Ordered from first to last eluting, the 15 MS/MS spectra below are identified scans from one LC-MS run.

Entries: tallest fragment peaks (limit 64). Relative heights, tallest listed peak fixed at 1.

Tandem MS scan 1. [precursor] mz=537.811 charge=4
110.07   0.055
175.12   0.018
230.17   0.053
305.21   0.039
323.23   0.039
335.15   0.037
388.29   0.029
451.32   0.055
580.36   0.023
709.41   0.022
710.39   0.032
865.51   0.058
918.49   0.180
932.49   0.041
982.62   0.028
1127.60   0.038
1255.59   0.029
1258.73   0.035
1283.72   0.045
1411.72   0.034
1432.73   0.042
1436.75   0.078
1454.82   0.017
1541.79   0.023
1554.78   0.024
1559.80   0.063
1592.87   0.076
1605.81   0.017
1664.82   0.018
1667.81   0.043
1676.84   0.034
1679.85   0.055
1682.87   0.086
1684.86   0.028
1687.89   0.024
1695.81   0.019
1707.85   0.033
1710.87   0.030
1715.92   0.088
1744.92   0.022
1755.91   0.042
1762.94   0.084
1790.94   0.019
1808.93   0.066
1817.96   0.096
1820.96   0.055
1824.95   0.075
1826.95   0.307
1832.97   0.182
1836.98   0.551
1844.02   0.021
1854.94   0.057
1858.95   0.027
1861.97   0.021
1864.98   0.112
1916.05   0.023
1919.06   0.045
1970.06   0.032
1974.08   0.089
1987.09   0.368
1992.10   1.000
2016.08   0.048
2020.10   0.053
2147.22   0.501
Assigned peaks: 451.32 y1 +K[TMTpro] | 580.36 y2 +E | 709.41 y3 +E | 865.51 y4 +R | 1411.72 y9 | 982.62 b4 | 1283.72 b6 +WN[Deamidated] | 305.21 tag ion
Proposed sequence: [TMTpro]-K[TMTpro]ASSWN[Deamidated]REEK[TMTpro]
How sure: fairly confident, 90%

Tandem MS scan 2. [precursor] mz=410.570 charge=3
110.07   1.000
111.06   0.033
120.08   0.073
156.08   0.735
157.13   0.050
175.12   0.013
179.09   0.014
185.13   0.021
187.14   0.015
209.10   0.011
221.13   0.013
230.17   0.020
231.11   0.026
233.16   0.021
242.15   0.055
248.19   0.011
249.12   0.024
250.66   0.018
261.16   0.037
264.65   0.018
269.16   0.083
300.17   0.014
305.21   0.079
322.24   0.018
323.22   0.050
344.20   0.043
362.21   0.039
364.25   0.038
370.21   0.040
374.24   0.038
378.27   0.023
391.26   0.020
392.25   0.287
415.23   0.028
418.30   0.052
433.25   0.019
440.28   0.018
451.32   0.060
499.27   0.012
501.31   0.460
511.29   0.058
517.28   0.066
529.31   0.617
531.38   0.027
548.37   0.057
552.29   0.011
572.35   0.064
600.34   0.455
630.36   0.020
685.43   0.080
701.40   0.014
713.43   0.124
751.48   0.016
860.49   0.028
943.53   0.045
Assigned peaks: 156.08 y1 +H | 269.16 y2 +I | 370.21 y3 +T | 517.28 y4 +F | 630.36 y5 +I | 701.40 y6 +A | 392.25 b1 +[TMTpro]-S | 529.31 b2 +H | 600.34 b3 +A | 713.43 b4 +I | 860.49 b5 +F | 499.27 y4-H2O | 511.29 b2-H2O | 943.53 b6-H2O | 364.25 a1 | 501.31 a2 | 572.35 a3 | 685.43 a4 | 157.13 internal-AI-CO | 185.13 internal-AI | 209.10 internal-HA | 221.13 internal-FT-CO | 231.11 internal-FT-H2O | 233.16 internal-IF-CO | 249.12 internal-FT | 261.16 internal-IF | 344.20 internal-IFT-H2O | 362.21 internal-IFT | 433.25 internal-AIFT | 110.07 immonium H | 120.08 immonium F | 305.21 tag ion
Proposed sequence: [TMTpro]-SHAIFTIH
How sure: confident, 99%

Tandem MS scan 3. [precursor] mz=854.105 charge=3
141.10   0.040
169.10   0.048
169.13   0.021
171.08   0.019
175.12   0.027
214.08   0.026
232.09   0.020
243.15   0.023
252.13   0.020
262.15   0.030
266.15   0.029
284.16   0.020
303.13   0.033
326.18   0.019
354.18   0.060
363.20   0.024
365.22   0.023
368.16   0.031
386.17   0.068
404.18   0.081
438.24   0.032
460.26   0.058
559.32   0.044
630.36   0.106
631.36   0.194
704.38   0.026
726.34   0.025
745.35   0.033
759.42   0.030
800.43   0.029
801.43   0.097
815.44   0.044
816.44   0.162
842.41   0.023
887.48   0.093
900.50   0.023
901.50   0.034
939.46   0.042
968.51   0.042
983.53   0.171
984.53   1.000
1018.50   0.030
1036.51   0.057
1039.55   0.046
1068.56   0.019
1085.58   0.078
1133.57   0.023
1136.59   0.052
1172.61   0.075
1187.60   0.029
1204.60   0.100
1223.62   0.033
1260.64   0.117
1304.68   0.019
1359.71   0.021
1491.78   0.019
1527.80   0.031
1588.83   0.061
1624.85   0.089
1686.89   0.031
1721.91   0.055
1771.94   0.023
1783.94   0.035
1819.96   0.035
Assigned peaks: 175.12 y1 +R | 262.15 y2 +S | 630.36 y6 | 815.44 y8 +GQ | 983.53 y10 +PA | 232.09 b3 +SSG | 303.13 b4 +A | 404.18 b5 +T | 214.08 b3-H2O | 386.17 b5-H2O | 726.34 b9-H2O
Proposed sequence: SSGATPVSGPPPPAVSSTPAGQPTAVSR
How sure: fairly confident, 90%

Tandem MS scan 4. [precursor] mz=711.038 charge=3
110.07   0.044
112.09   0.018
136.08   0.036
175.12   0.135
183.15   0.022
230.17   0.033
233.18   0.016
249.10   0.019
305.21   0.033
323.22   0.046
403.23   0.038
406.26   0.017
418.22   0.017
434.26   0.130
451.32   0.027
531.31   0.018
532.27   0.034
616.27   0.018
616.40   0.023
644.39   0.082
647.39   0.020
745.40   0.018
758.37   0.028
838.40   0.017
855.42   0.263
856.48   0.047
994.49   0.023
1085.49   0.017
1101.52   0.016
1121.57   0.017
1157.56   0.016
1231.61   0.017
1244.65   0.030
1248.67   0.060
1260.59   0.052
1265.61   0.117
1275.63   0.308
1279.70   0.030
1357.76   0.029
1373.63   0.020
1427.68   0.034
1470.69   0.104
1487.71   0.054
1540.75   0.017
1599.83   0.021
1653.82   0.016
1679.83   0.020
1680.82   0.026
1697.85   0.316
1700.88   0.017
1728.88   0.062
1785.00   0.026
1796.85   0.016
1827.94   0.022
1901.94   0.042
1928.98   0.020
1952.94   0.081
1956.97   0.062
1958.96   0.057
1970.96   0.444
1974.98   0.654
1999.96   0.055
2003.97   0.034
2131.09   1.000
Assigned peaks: 175.12 y1 +R | 403.23 y3 +VE | 532.27 y4 +E | 758.37 y6 +PE | 855.42 y7 +P | 1275.63 y10 +TYR | 1487.71 y12 +PD | 1697.85 y14 +PL | 434.26 b1 +[TMTpro]-E | 531.31 b2 +P | 644.39 b3 +L | 856.48 b5 +PD | 1599.83 b11 | 1728.88 b12 +E | 1827.94 b13 +V | 1956.97 b14 +E | 838.40 y7-NH3 | 994.49 y8-NH3 | 1157.56 y9-NH3 | 1373.63 y11-NH3 | 1470.69 y12-NH3 | 1679.83 y14-H2O | 1680.82 y14-NH3 | 406.26 a1 | 616.40 a3 | 1700.88 a12 | 2131.09 precursor | 112.09 immonium R-NH3 | 136.08 immonium Y | 305.21 tag ion
Proposed sequence: [TMTpro]-EPLPDTYRPPEEVER
How sure: confident, 99%

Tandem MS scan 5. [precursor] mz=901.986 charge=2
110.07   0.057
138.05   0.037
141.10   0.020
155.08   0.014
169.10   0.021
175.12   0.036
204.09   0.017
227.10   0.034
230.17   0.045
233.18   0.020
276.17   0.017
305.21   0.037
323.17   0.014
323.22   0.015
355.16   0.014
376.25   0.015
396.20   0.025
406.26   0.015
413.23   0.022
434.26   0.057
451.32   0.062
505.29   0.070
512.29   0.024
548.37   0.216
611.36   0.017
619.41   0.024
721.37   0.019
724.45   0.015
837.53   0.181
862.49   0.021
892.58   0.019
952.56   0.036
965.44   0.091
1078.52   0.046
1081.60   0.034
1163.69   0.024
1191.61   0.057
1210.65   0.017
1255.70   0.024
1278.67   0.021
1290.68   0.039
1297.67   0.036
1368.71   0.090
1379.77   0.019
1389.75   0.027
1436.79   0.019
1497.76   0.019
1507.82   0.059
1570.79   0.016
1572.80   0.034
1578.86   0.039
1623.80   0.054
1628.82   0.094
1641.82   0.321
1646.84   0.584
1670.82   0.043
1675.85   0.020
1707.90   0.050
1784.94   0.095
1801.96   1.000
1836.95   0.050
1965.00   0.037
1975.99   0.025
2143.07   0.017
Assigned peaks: 175.12 y1 +R | 276.17 y2 +T | 413.23 y3 +H | 512.29 y4 +V | 611.36 y5 +V | 724.45 y6 +L | 837.53 y7 +L | 952.56 y8 +D | 1081.60 y9 +E | 1210.65 y10 +E | 1297.67 y11 +S | 1368.71 y12 +A | 434.26 b1 +[TMTpro]-E | 505.29 b2 +A | 721.37 b4 +SE | 965.44 b6 +ED | 1078.52 b7 +L | 1191.61 b8 +L | 1290.68 b9 +V | 1389.75 b10 +V | 396.20 y3-NH3 | 406.26 a1 | 1801.96 precursor | 110.07 immonium H | 305.21 tag ion
Proposed sequence: [TMTpro]-EASEEDLLVVHTR at M+1
How sure: confident, 99%

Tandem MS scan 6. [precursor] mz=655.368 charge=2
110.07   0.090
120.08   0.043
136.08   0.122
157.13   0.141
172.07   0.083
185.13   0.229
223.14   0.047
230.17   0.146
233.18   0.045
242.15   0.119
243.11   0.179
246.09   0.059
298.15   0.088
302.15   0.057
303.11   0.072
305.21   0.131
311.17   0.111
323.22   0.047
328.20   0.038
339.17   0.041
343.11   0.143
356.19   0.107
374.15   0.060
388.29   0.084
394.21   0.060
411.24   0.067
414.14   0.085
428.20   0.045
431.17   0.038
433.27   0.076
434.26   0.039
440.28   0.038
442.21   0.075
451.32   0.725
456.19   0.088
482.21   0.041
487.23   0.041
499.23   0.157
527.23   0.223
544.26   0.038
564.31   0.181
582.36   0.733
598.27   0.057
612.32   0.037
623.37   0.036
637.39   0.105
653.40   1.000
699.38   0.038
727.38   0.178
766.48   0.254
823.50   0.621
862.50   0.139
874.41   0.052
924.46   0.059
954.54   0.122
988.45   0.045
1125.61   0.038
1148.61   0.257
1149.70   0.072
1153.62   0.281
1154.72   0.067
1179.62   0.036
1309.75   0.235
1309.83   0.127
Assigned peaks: 451.32 y1 +K[TMTpro] | 582.36 y2 +M | 653.40 y3 +A | 766.48 y4 +L | 823.50 y5 +G | 954.54 y6 +M | 1125.61 y8 +GN | 185.13 b2 +IA | 242.15 b3 +G | 356.19 b4 +N | 487.23 b5 +M | 544.26 b6 +G | 1179.62 y9-NH3 | 339.17 b4-NH3 | 527.23 b6-NH3 | 157.13 a2 | 328.20 a4 | 172.07 internal-GN | 243.11 internal-AGN | 246.09 internal-NM | 302.15 internal-MGL | 303.11 internal-GNM | 374.15 internal-AGNM | 305.21 tag ion
Proposed sequence: IAGNMGLAMK[TMTpro]
How sure: confident, 99%

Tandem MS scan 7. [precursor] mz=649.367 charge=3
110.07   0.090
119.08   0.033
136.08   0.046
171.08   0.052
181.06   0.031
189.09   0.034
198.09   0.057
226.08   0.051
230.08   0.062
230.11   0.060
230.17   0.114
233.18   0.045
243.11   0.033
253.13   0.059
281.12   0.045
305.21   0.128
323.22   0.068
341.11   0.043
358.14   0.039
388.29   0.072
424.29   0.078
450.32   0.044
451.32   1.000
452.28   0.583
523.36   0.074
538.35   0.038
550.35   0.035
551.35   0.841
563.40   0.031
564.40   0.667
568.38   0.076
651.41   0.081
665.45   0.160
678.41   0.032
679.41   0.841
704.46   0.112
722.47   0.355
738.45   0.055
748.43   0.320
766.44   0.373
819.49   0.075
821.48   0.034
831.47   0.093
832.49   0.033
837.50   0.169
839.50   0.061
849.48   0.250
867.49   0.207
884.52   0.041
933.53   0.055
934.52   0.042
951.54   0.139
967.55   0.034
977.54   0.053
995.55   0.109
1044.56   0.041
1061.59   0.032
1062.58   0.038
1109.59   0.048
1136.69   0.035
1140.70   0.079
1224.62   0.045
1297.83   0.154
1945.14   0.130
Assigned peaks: 451.32 y1 +K[TMTpro] | 564.40 y2 +L | 665.45 y3 +T | 722.47 y4 +G | 837.50 y5 +N[Deamidated] | 951.54 y6 +N | 452.28 b1 +[TMTpro]-F | 551.35 b2 +V | 679.41 b3 +Q | 766.44 b4 +S | 867.49 b5 +T | 995.55 b6 +Q | 1109.59 b7 +N | 1224.62 b8 +N[Deamidated] | 704.46 y4-H2O | 819.49 y5-H2O | 933.53 y6-H2O | 934.52 y6-NH3 | 1061.59 y7-H2O | 1062.58 y7-NH3 | 748.43 b4-H2O | 849.48 b5-H2O | 977.54 b6-H2O | 424.29 a1 | 523.36 a2 | 651.41 a3 | 738.45 a4 | 839.50 a5 | 967.55 a6 | 171.08 internal-ST-H2O | 189.09 internal-ST | 230.08 internal-NN[Deamidated] | 230.11 internal-TQ | 243.11 internal-QN | 358.14 internal-QNN[Deamidated] | 305.21 tag ion
Proposed sequence: [TMTpro]-FVQSTQNN[Deamidated]GTLK[TMTpro]
How sure: confident, 99%

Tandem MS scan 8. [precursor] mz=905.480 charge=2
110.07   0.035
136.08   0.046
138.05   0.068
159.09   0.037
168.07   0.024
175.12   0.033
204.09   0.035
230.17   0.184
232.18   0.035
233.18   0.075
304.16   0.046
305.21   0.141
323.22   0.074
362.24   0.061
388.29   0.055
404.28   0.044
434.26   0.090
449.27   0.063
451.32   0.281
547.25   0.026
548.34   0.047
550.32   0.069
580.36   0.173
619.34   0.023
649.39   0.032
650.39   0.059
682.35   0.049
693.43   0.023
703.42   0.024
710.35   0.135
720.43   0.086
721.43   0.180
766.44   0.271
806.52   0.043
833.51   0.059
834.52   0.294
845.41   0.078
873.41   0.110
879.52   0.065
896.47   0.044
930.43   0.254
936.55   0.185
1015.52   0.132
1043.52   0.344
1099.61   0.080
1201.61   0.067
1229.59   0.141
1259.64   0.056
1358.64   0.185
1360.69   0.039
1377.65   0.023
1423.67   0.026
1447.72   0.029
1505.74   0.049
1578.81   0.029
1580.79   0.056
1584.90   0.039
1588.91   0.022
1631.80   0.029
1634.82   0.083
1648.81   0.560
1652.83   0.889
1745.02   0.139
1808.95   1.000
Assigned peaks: 451.32 y1 +K[TMTpro] | 580.36 y2 +E | 766.44 y3 +W | 879.52 y4 +L | 936.55 y5 +G | 1099.61 y6 +Y | 1259.64 y7 +C[Carbamidomethyl] | 1360.69 y8 +T | 1447.72 y9 +S | 362.24 b1 +[TMTpro]-G | 449.27 b2 +S | 550.32 b3 +T | 710.35 b4 +C[Carbamidomethyl] | 873.41 b5 +Y | 930.43 b6 +G | 1043.52 b7 +L | 1229.59 b8 +W | 1358.64 b9 +E | 682.35 a4 | 845.41 a5 | 1015.52 a7 | 1201.61 a8 | 1808.95 precursor | 136.08 immonium Y | 159.09 immonium W | 305.21 tag ion
Proposed sequence: [TMTpro]-GSTC[Carbamidomethyl]YGLWEK[TMTpro] at M+1
How sure: confident, 99%

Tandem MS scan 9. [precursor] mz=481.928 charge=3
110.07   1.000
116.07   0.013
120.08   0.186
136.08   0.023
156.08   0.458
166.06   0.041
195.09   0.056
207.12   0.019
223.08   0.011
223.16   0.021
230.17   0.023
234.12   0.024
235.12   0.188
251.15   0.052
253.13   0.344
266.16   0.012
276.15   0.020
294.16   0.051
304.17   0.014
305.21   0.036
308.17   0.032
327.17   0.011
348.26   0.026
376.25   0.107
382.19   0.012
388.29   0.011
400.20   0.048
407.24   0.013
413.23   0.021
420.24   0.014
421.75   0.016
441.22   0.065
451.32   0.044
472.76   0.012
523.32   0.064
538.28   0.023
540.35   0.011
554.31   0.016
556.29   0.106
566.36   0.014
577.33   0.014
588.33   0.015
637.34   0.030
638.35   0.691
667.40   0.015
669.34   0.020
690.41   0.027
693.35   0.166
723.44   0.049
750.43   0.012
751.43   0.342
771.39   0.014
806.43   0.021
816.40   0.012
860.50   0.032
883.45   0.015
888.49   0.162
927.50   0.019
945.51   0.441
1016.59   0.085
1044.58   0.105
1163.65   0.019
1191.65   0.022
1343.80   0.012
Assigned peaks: 156.08 y1 +H | 253.13 y2 +P | 400.20 y3 +F | 556.29 y5 +GV | 693.35 y6 +H | 806.43 y7 +L | 376.25 b1 +[TMTpro]-A | 523.32 b2 +F | 638.35 b3 +D | 751.43 b4 +L | 888.49 b5 +H | 945.51 b6 +G | 1044.58 b7 +V | 1191.65 b8 +F | 235.12 y2-H2O | 382.19 y3-H2O | 927.50 b6-H2O | 348.26 a1 | 723.44 a4 | 860.50 a5 | 1016.59 a7 | 1163.65 a8 | 195.09 internal-HG | 223.16 internal-LH-CO | 251.15 internal-LH | 294.16 internal-HGV | 304.17 internal-GVF | 308.17 internal-LHG | 407.24 internal-LHGV | 441.22 internal-HGVF | 110.07 immonium H | 120.08 immonium F | 305.21 tag ion
Proposed sequence: [TMTpro]-AFDLHGVFPH
How sure: confident, 99%

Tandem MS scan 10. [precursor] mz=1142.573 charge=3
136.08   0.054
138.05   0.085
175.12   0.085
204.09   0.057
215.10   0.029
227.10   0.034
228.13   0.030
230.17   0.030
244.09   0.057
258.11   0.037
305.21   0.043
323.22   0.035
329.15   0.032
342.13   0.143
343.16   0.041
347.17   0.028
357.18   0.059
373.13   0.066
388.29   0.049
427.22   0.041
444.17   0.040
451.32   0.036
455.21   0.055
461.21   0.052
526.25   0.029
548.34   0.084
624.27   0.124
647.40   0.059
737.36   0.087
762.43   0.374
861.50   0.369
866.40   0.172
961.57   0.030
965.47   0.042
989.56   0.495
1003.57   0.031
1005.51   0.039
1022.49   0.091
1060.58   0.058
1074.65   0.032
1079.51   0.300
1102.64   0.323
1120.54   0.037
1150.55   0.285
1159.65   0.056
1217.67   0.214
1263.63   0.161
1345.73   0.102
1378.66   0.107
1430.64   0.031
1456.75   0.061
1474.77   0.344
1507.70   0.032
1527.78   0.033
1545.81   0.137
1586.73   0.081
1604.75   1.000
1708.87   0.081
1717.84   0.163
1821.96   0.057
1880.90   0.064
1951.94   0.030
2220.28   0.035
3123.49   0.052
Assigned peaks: 175.12 y1 +R | 347.17 y3 +GD | 461.21 y4 +N | 624.27 y5 +Y | 737.36 y6 +I | 866.40 y7 +E | 965.47 y8 +V | 1022.49 y9 +G | 1079.51 y10 +G | 1150.55 y11 +A | 1263.63 y12 +I | 1378.66 y13 +D | 1507.70 y14 +E | 1604.75 y15 +P | 1717.84 y16 +L | 1880.90 y17 +Y | 1951.94 y18 +A | 548.34 b2 +K[TMTpro]D | 647.40 b3 +V | 762.43 b4 +D | 861.50 b5 +V | 989.56 b6 +Q | 1102.64 b7 +I | 1217.67 b8 +D | 1345.73 b9 +Q | 1474.77 b10 +E | 1545.81 b11 +A | 1708.87 b12 +Y | 1821.96 b13 +L | 1586.73 y15-H2O | 1456.75 b10-H2O | 961.57 a6 | 1074.65 a7 | 215.10 internal-DV | 227.10 internal-PE | 228.13 internal-VQ | 244.09 internal-DQ | 258.11 internal-QE | 329.15 internal-QEA | 342.13 internal-PED | 343.16 internal-DVQ | 357.18 internal-QID | 373.13 internal-DQE | 444.17 internal-DQEA | 455.21 internal-LPED | 526.25 internal-PEDIA | 136.08 immonium Y | 305.21 tag ion
Proposed sequence: K[TMTpro]DVDVQIDQEAYLPEDIAGGVEIYNGDR
How sure: confident, 99%

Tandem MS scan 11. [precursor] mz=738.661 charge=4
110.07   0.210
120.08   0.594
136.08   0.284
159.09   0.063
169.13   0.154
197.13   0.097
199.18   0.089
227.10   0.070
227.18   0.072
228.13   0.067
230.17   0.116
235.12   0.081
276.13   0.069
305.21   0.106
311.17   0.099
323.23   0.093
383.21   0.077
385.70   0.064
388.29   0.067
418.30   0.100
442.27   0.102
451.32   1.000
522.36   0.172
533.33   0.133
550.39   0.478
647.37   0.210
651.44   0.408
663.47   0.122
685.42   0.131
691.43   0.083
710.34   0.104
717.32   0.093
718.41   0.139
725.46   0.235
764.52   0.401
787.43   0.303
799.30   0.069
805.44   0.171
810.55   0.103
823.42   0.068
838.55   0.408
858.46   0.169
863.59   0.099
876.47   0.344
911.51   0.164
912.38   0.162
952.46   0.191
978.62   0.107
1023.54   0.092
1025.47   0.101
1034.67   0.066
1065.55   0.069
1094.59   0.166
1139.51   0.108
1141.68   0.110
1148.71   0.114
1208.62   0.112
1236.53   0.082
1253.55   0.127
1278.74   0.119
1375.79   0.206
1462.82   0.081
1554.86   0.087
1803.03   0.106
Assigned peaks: 451.32 y1 +K[TMTpro] | 522.36 y2 +A | 685.42 y3 +Y | 911.51 y5 +PE | 442.27 b1 +[TMTpro]-H | 725.46 b4 +ILG | 838.55 b5 +I | 1034.67 b7 +PV | 1148.71 b8 +N | 1554.86 b11 +YQD | 810.55 a5 | 311.17 internal-PVN | 717.32 internal-PVNYQD | 110.07 immonium H | 136.08 immonium Y | 305.21 tag ion
Proposed sequence: [TMTpro]-HILGIPVNYQDVASIDPEYAK[TMTpro] at M+1
How sure: confident, 99%

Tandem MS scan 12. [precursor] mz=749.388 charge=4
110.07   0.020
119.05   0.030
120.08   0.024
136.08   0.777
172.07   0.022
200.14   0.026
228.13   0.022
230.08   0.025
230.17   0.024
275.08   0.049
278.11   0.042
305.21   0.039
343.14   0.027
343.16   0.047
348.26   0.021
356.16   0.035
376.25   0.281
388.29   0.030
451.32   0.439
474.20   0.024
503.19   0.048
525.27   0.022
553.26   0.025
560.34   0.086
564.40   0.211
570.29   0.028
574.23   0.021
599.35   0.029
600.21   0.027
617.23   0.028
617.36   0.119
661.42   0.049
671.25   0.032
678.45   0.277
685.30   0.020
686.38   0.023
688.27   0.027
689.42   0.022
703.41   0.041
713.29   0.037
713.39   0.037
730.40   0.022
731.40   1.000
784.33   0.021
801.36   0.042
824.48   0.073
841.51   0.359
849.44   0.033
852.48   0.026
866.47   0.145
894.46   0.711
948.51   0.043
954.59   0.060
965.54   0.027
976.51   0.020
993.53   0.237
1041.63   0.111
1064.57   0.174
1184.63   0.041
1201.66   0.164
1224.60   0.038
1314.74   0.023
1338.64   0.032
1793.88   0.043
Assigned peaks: 451.32 y1 +K[TMTpro] | 564.40 y2 +L | 678.45 y3 +N | 841.51 y4 +Y | 954.59 y5 +I | 1041.63 y6 +S | 1201.66 y7 +C[Carbamidomethyl] | 1314.74 y8 +I | 376.25 b1 +[TMTpro]-A | 560.34 b3 +PS | 617.36 b4 +G | 731.40 b5 +N | 894.46 b6 +Y | 993.53 b7 +V | 1064.57 b8 +A | 1224.60 b9 +C[Carbamidomethyl] | 1338.64 b11 +GG | 1793.88 b15 | 661.42 y3-NH3 | 824.48 y4-NH3 | 1184.63 y7-NH3 | 599.35 b4-H2O | 713.39 b5-H2O | 976.51 b7-NH3 | 348.26 a1 | 703.41 a5 | 866.47 a6 | 965.54 a7 | 172.07 internal-GN | 200.14 internal-NI-CO | 228.13 internal-NI | 230.08 internal-DN | 275.08 internal-C[Carbamidomethyl]GG | 278.11 internal-NY | 343.16 internal-LDN | 356.16 internal-PSGN | 503.19 internal-DNIC[Carbamidomethyl] | 136.08 immonium Y | 305.21 tag ion
Proposed sequence: [TMTpro]-APSGNYVAC[Carbamidomethyl]GGLDNIC[Carbamidomethyl]SIYNLK[TMTpro]
How sure: confident, 99%

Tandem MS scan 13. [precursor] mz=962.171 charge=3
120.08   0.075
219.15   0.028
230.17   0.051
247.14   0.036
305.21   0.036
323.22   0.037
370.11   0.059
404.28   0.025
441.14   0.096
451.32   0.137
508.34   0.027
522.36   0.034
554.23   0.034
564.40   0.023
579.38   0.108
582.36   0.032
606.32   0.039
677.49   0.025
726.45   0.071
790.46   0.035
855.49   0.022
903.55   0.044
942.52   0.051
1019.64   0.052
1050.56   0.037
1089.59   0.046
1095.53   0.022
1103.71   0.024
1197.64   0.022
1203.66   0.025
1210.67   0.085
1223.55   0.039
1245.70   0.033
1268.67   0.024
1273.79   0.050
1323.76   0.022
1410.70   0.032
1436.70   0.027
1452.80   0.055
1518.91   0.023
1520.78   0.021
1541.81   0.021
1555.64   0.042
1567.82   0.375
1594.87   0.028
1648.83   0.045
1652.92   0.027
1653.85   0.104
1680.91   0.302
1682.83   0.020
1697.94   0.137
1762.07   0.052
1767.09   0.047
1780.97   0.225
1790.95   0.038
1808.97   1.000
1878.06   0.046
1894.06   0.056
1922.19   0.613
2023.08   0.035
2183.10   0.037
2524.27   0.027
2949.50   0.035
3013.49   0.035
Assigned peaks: 451.32 y1 +K[TMTpro] | 522.36 y2 +A | 579.38 y3 +G | 726.45 y4 +F | 855.49 y5 +E | 942.52 y6 +S | 1089.59 y7 +F | 247.14 b2 +VF | 606.32 b10++ | 1682.83 b14 | 219.15 a2 | 120.08 immonium F | 305.21 tag ion
Proposed sequence: VFLNNLC[Carbamidomethyl]PRPEIDNIFSEFGAK[TMTpro]
How sure: fairly confident, 90%

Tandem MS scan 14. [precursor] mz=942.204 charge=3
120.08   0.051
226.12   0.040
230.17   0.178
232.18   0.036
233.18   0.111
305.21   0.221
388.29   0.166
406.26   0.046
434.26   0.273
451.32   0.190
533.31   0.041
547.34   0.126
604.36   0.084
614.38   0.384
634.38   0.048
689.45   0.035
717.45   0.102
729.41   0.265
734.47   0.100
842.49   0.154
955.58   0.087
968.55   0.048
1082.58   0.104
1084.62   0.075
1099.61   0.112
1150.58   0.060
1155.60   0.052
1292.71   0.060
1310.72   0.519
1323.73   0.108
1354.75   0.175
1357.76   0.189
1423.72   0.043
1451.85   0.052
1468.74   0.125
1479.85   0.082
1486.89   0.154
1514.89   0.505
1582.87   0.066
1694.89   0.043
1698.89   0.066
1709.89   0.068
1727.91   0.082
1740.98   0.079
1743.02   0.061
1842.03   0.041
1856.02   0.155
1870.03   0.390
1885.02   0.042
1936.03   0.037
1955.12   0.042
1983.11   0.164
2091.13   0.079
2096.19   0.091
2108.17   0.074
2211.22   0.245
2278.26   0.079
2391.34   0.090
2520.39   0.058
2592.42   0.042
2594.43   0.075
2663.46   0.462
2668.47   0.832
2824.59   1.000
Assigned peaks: 451.32 y1 +K[TMTpro] | 614.38 y2 +Y | 729.41 y3 +D | 842.49 y4 +I | 955.58 y5 +L | 1084.62 y6 +E | 1310.72 y8 +PE | 1743.02 y9 +K[TMTpro] | 2108.17 y11 +W[Dioxidation]F | 2278.26 y13 +GL | 2391.34 y14 +I | 434.26 b1 +[TMTpro]-E | 547.34 b2 +I | 604.36 b3 +G | 717.45 b4 +L | 1082.58 b6 +W[Dioxidation]F | 1514.89 b7 +K[TMTpro] | 1740.98 b9 +PE | 1870.03 b10 +E | 1983.11 b11 +L | 2096.19 b12 +I | 2211.22 b13 +D | 1292.71 y8-H2O | 2091.13 y11-NH3 | 406.26 a1 | 689.45 a4 | 1486.89 a7 | 1842.03 a10 | 1955.12 a11 | 2824.59 precursor | 120.08 immonium F | 305.21 tag ion
Proposed sequence: [TMTpro]-EIGLW[Dioxidation]FK[TMTpro]PEELIDYK[TMTpro]
How sure: fairly confident, 90%

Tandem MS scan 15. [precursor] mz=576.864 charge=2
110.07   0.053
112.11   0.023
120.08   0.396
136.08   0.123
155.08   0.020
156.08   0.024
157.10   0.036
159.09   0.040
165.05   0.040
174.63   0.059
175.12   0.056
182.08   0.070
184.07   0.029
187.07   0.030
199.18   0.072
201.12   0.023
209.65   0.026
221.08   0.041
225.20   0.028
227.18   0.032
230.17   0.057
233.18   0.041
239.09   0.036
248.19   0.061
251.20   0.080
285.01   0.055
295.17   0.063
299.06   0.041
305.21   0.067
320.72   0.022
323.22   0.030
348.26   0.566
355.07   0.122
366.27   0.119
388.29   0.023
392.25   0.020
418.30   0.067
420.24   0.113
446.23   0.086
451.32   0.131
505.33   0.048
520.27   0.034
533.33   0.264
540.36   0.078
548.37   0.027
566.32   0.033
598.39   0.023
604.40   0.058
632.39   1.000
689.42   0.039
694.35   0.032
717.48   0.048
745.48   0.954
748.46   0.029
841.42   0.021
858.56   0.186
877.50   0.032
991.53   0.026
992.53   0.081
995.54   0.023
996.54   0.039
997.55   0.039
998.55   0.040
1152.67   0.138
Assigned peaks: 182.08 y1 +Y | 295.17 y2 +L | 420.24 b1 +[TMTpro]-D | 533.33 b2 +L | 632.39 b3 +V | 745.48 b4 +I | 858.56 b5 +L | 392.25 a1 | 505.33 a2 | 604.40 a3 | 717.48 a4 | 199.18 internal-IL-CO | 227.18 internal-IL | 136.08 immonium Y | 305.21 tag ion
Proposed sequence: [TMTpro]-DLVILLY
How sure: fairly confident, 95%

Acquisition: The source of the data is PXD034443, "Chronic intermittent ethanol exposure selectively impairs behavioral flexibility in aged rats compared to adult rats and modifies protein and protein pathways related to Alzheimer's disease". This sample is of Rattus norvegicus origin. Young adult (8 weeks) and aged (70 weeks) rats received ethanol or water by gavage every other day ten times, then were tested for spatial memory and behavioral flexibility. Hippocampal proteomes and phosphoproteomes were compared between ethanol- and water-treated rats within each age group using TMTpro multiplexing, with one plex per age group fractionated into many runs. Conditions of this sample: material: hippocampus; time: young adult (8 weeks old at start); tmt mix: ethanol gavage and water gavage rats; fraction: 8. Protease used: trypsin. For these measurements the instrument was Q Exactive HF.